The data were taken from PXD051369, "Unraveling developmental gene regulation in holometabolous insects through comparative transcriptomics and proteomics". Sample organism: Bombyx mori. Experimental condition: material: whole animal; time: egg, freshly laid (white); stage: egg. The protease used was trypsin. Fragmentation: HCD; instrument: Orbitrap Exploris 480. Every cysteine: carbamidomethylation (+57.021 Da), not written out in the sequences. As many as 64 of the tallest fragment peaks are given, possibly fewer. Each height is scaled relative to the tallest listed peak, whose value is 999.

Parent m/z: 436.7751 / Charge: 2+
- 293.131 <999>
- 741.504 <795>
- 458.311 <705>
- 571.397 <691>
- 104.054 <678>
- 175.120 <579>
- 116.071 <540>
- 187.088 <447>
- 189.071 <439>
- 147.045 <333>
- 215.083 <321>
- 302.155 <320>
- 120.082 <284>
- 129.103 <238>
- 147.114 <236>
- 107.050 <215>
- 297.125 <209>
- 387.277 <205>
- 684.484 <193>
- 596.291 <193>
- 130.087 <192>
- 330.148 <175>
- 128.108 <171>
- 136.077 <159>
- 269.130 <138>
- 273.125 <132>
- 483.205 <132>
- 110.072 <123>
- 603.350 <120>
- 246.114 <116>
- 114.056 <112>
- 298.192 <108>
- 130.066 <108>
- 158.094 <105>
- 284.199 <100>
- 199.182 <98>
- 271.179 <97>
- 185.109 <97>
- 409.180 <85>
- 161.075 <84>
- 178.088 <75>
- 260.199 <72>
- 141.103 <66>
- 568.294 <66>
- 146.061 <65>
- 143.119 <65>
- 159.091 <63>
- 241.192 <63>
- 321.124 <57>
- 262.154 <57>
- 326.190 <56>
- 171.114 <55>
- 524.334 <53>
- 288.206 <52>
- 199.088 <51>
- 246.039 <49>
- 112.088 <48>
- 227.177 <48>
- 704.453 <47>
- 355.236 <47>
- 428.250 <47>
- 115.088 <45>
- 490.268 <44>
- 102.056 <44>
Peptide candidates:
#1 MGLLAVIR, confident, 99%
Modifications: none
Elemental formula: C39H73N11O9S
Precursor error: +4.9 ppm
Intensity explained: 41%
Bonds covered: 7 of 7
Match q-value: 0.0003
Protein match: Phosphoacetylglucosamine mutase (pgm, A0A1C9CW41)
Residues: 46-53
Protein's organism: Bombyx mori
Residues the ladder does not order: none
What each peak is:
- 293.131 <999> "?"
- 741.504 <795> "y7"
- 458.311 <705> "y4"
- 571.397 <691> "y5"
- 104.054 <678> "imm M"
- 175.120 <579> "y1"
- 116.071 <540> "?"
- 187.088 <447> "?"
- 189.071 <439> "b2"
- 147.045 <333> "?"
- 215.083 <321> "?"
- 302.155 <320> "b3"
- 120.082 <284> "?"
- 129.103 <238> "?"
- 147.114 <236> "?"
- 107.050 <215> "?"
- 297.125 <209> "?"
- 387.277 <205> "y3"
- 684.484 <193> "y6"
- 596.291 <193> "?"
- 130.087 <192> "?"
- 330.148 <175> "?"
- 128.108 <171> "?"
- 136.077 <159> "?"
- 269.130 <138> "?"
- 273.125 <132> "?"
- 483.205 <132> "?"
- 110.072 <123> "?"
- 603.350 <120> "?"
- 246.114 <116> "?"
- 114.056 <112> "?"
- 298.192 <108> "?"
- 130.066 <108> "?"
- 158.094 <105> "y1-NH3"
- 284.199 <100> "internal-GLL"
- 199.182 <98> "?"
- 271.179 <97> "y2-NH3"
- 185.109 <97> "?"
- 409.180 <85> "?"
- 161.075 <84> "a2"
- 178.088 <75> "?"
- 260.199 <72> "?"
- 141.103 <66> "?"
- 568.294 <66> "?"
- 146.061 <65> "?"
- 143.119 <65> "?"
- 159.091 <63> "?"
- 241.192 <63> "?"
- 321.124 <57> "?"
- 262.154 <57> "?"
- 326.190 <56> "?"
- 171.114 <55> "?"
- 524.334 <53> "?"
- 288.206 <52> "y2"
- 199.088 <51> "?"
- 246.039 <49> "?"
- 112.088 <48> "imm R-NH3"
- 227.177 <48> "?"
- 704.453 <47> "?"
- 355.236 <47> "internal-GLLA"
- 428.250 <47> "?"
- 115.088 <45> "?"
- 490.268 <44> "?"
- 102.056 <44> "?"